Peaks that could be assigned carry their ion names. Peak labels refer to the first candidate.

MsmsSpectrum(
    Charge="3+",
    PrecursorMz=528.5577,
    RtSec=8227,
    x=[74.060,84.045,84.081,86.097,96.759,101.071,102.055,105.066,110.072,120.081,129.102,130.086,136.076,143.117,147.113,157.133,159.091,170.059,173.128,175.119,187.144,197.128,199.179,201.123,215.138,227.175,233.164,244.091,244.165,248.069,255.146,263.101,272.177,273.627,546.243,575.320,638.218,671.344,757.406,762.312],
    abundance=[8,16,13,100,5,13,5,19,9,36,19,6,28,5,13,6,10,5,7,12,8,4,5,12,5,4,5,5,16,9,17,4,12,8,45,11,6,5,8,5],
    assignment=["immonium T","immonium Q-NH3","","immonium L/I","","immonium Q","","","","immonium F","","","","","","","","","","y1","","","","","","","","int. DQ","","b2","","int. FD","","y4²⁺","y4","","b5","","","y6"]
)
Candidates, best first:
#1 SC(+57.02)FDQLATDPNC(+57.02)R (confidence 0.90)
Monoisotopic mass: 1582.6504 Da; Share of listed intensity explained: 50%; Backbone bonds with an ion: 5 of 12; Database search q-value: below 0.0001; Stretches of unproven order: S1-C2, F3-Q5, L6-A7, T8-D9, P10-C12

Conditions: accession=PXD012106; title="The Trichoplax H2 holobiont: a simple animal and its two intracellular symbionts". The sample analysed here came from Trichoplax sp. H2. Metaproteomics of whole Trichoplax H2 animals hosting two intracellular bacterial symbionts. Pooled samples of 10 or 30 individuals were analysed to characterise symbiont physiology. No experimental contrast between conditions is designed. The digesting enzyme was trypsin. Peptides were fragmented with HCD and the spectra were recorded on Q Exactive.